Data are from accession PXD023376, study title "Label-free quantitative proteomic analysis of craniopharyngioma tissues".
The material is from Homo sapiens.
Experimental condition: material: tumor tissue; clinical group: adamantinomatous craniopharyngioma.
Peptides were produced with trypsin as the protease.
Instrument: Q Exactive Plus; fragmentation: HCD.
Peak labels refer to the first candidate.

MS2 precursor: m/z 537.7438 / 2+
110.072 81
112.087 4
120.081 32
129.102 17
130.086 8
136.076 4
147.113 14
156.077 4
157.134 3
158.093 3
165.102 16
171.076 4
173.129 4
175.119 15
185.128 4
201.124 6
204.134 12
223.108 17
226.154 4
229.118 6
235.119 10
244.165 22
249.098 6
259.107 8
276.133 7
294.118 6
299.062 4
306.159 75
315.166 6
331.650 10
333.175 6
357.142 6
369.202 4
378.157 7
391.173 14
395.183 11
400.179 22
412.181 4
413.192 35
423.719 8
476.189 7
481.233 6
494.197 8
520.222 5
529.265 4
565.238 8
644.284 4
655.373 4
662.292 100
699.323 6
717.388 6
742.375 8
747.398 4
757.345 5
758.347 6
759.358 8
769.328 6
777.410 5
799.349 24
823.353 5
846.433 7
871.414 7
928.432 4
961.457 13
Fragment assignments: 175.119: y1 +R, 306.159: y2 +M, 565.238: y5 +GSD, 662.292: y6 +P, 331.650: y6²⁺, 799.349: y7 +H, 400.179: y7²⁺, 276.133: b2 +FQ, 413.192: b3 +H, 769.328: b7, 158.093: y1-NH3, 644.284: y6-H2O, 391.173: y7-H2O²⁺, 259.107: b2-NH3, 395.183: b3-H2O, 235.119: internal HP, 357.142: internal PGSD, 110.072: imm(H), 112.087: imm(R-NH3), 120.081: imm(F)
Putative IDs:
- FQHPGSDMR	very strong
Chemical formula: C45H67N15O14S
Monoisotopic mass: 1073.4713 Da
Precursor mass error: +1.7 ppm
Share of listed intensity explained: 60%
Backbone bonds with an ion: 5 of 8
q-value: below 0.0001
Species: Homo sapiens